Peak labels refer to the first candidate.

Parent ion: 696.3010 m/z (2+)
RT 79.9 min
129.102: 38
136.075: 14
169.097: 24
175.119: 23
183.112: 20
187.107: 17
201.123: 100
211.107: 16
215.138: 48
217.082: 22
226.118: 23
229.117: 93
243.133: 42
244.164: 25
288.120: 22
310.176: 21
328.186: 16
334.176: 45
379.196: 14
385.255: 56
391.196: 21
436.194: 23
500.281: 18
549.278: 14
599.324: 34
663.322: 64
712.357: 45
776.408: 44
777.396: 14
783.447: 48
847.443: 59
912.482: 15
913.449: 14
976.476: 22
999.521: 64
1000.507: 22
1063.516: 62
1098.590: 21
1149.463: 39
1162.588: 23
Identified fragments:
  175.119 y(1)
  385.255 y(3)
  500.281 y(4)
  712.357 y(6)
  1149.463 y(10)
  243.133 b(2)
  215.138 a(2)
First choice: IEC[+45.9877]SSNPDDPIR - 0.99
Modifications: methylthio (MMTS) blocking on C3
Calculated monoisotopic mass: 1390.5857 Da
Precursor mass error: +1.3 ppm
Bonds covered: 5 of 11
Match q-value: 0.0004
Source protein: Transcriptional regulatory protein SIN3 (SIN3, P22579)
Order not shown by the fragments: I1-E2, C3-N6, P7-D8, P10-I11

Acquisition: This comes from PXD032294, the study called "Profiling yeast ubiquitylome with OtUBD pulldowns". The sample was prepared from Saccharomyces cerevisiae. Experimental condition: material: whole cell lysate, affinity pulldown eluate; medium: YPD; time: mid-exponential phase. Proteolysis was carried out with trypsin. The mass spectrometer was Q Exactive.